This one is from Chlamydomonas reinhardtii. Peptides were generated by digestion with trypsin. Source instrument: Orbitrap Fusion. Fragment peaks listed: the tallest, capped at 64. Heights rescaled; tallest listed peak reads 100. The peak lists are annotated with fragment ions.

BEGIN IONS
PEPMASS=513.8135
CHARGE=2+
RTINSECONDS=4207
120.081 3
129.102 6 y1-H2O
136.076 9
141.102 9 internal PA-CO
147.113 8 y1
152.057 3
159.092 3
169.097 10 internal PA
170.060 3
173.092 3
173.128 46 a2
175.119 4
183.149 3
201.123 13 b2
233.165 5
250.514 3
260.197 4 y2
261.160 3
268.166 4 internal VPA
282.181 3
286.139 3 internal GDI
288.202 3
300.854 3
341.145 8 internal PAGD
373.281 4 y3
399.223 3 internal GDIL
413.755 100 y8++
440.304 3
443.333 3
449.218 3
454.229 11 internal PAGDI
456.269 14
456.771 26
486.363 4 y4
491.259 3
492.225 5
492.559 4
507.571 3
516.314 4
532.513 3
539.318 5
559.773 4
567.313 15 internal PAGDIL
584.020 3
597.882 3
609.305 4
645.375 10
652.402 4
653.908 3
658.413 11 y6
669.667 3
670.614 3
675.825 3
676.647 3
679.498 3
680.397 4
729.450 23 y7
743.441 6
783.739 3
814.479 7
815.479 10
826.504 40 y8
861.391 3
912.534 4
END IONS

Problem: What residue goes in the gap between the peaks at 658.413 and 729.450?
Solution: Observed 71.037, residue mass 71.037, matched to alanine (A).

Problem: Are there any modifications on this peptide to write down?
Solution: No reportable modification.

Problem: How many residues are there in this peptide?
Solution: Peptide length = 10 residues.

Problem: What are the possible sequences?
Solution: TVPAGDILIK (prob. 0.99)

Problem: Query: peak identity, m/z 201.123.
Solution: The m/z 201.123 peak is b2, meaning the first 2 residues (TV), charge 1+.

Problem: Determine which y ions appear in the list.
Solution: y1, y2, y3, y4, y6, y7 and y8.

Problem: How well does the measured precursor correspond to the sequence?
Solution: m/z calculated: 513.8133. Resulting error: +0.3 ppm.

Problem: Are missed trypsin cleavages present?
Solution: Missed sites: 0.